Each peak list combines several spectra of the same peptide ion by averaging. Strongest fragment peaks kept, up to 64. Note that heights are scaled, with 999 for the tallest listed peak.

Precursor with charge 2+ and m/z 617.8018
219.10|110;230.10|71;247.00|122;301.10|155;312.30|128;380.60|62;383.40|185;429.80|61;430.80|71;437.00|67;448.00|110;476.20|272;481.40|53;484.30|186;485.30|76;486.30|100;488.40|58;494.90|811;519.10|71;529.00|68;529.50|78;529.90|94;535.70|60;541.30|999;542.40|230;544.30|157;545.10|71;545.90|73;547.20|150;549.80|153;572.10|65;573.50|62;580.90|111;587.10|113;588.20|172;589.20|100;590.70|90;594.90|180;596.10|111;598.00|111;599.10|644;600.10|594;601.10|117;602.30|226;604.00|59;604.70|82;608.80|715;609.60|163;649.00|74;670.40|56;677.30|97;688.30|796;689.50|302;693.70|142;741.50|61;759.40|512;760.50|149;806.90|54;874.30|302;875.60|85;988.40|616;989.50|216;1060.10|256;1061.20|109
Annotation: 484.30 = y4+ | 541.30 = y5+ +G | 688.30 = y6+ +F | 759.40 = y7+ +A | 874.30 = y8+ +D | 988.40 = y9+ +N | 494.90 = y9++ | 544.30 = y10++ +V | 247.00 = b2+ +FV | 476.20 = b4+ +ND | 547.20 = b5+ +A | 670.40 = y6-H2O+ | 230.10 = b2-NH3+ | 677.30 = b6-NH3+ | 219.10 = a2+ | 608.80 = parent-H2O++ | 485.30 = y4+ isotope | 542.40 = y5+ isotope | 760.50 = y7+ isotope | 989.50 = y9+ isotope
Leading candidate: FVNDAFGTAHR
Confidence: 99%
Modified residues: none
Elemental formula: C55H79N17O16
Matched intensity: 53%
Bonds covered: 7 of 10
Species: Schizosaccharomyces pombe

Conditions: This one is from Schizosaccharomyces pombe. The technique used to fragment the peptides was CID. Fragment masses are of low resolution, good to about 0.5 m/z.